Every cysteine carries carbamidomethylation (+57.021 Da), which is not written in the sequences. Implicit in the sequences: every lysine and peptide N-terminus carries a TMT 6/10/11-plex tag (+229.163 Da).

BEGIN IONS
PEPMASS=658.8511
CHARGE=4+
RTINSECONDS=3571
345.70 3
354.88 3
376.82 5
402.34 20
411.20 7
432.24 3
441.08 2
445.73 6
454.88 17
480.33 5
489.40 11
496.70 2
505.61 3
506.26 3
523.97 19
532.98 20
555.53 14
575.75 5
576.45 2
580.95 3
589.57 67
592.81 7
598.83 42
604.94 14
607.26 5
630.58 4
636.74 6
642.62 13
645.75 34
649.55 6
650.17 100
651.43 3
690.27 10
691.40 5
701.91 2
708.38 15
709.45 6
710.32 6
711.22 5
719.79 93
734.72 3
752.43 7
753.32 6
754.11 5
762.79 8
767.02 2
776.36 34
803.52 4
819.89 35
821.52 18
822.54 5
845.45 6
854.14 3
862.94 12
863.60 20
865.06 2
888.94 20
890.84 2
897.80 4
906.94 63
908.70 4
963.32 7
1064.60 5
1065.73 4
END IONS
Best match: VDYTLSSSLLQSVEEPMVHLR (confidence 0.99)
Mods: only the fixed ones
Molecular formula: C113[13C]4H191N28[15N]O37S
Calculated mass: 2631.3781 Da
Explained intensity: 51%
Bond coverage: 10 of 20
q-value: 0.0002
From protein: COMM domain-containing protein 4 (COMMD4, Q9H0A8)
Location: 138-158
Taxon: Homo sapiens
Measured neutral mass: 2631.375 Da
Order not shown by the fragments: V1-Y3, L10-Q11, V13-E15, P16-R21
Marked peaks:
mz,ion
454.88,b6++
555.53,y9++
598.83,y10++
604.94,y16+++
607.26,b3
642.62,y17+++
645.75,b10-H2O++
690.27,b4-H2O
691.40,b4-H2O M+1
708.38,b4
709.45,b4 M+1
719.79,y12++
752.43,y6
776.36,y13++
819.89,y14++
821.52,b5
822.54,b5 M+1
862.94,y15++
906.94,y16++
1064.60,b8-H2O

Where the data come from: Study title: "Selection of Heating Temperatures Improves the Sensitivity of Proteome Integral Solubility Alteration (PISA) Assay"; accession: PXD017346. organism=Homo sapiens. The sample: material: cell line lysate. The digestion used trypsin. Spectra were acquired by CID fragmentation; the instrument was Orbitrap Fusion. Fragment m/z values are accurate only to about 0.5.